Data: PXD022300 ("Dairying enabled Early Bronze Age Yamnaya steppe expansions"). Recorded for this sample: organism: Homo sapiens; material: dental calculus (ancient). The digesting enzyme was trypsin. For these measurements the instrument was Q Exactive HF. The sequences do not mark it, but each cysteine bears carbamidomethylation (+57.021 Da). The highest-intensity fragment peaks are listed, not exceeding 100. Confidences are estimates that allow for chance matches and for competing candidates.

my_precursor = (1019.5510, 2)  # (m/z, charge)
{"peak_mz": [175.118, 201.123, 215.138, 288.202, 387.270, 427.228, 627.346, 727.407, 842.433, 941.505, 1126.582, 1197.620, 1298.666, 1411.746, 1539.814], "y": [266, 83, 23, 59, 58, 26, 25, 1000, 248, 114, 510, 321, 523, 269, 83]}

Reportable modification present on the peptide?
The answer is no.

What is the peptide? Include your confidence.
VTIGQQLTAGQVDPQDVLR
How sure: 0.99

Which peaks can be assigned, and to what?
y1 (175.118), b2 (201.123), int(TI) (215.138), y2 (288.202), y3 (387.270), int(IGQQ) (427.228), b6 (627.346), y6 (727.407), y7 (842.433), y8 (941.505), y10 (1126.582), y11 (1197.620), y12 (1298.666), y13 (1411.746), y14 (1539.814)

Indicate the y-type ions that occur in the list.
y1, y2, y3, y6, y7, y8, y10, y11, y12, y13 and y14.

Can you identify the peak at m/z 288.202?
The annotation at m/z 288.202 is y2, which stands for the last 2 residues (LR), charge 1+.